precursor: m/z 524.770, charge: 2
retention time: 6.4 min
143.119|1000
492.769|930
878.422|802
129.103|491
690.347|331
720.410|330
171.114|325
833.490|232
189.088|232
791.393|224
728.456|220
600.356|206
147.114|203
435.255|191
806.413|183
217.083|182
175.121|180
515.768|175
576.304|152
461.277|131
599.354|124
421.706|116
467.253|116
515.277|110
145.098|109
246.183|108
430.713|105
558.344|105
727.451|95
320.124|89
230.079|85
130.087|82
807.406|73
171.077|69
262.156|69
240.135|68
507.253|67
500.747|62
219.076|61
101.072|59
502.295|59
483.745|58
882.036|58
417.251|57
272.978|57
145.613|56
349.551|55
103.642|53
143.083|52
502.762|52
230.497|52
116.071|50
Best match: GLSTNDSQVK - very high, 99%
Formula: C42H73N13O18
Theoretical neutral mass: 1047.5197 Da
Neutral mass: 1047.525 Da
Cleavage: one end was not made by the enzyme
Residues the ladder does not order: G1-L2, S7-Q8
Peak assignments:
- 143.119: a2
- 878.422: y8
- 129.103: y1-18
- 690.347: y6
- 171.114: b2
- 189.088: int ST
- 791.393: y7
- 147.114: y1
- 515.768: prec-18(2+)
- 576.304: y5
- 461.277: y4
- 246.183: y2
- 430.713: y8-18(2+)
- 230.079: int ND
- 130.087: y1-17
- 171.077: int ST-18
- 240.135: b3-18
- 101.072: imm Q

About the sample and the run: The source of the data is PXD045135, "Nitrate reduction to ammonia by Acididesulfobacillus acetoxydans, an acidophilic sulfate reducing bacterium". Sample source (organism): Acididesulfobacillus acetoxydans. The sample: strain: DSM 29876; material: cells; medium: anoxic basal medium with glycerol and yeast extract; time: mid-exponential phase; treatment: nitrate as electron acceptor (20 mM nitrate). Peptides were produced with trypsin as the protease. Setup: Orbitrap Exploris 480, HCD.